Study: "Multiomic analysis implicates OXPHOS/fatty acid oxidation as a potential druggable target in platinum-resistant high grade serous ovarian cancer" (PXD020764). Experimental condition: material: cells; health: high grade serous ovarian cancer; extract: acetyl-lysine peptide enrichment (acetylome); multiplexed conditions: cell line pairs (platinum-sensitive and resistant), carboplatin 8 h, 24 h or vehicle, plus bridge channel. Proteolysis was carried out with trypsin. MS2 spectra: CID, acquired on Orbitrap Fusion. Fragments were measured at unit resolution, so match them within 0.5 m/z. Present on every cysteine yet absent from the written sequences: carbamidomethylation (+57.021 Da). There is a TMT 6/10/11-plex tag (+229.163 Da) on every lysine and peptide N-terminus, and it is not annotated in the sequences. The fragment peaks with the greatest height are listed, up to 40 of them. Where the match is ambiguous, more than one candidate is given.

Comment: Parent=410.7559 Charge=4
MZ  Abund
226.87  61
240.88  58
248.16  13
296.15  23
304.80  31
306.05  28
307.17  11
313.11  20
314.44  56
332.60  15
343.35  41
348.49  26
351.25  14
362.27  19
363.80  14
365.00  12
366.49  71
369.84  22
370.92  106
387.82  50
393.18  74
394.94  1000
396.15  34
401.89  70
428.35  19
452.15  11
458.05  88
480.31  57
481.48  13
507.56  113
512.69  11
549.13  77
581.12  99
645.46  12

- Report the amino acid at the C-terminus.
  That is arginine (R).

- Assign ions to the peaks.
  458.05: y7^2+; 507.56: y8^2+; 581.12: y9^2+; 343.35: b1; 480.31: b2; 240.88: b2^2+; 481.48: b2 iso1

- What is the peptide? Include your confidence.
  {"LHM(+15.99)VLRPFLLR": 0.95}

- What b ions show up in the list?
  b1 and b2.

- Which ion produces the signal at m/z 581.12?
  The peak at m/z 581.12 belongs to y9^2+, i.e. the last 9 residues (MVLRPFLLR), charge 2+.

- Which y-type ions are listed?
  y7, y8 and y9.

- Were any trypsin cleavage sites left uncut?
  Zero missed sites.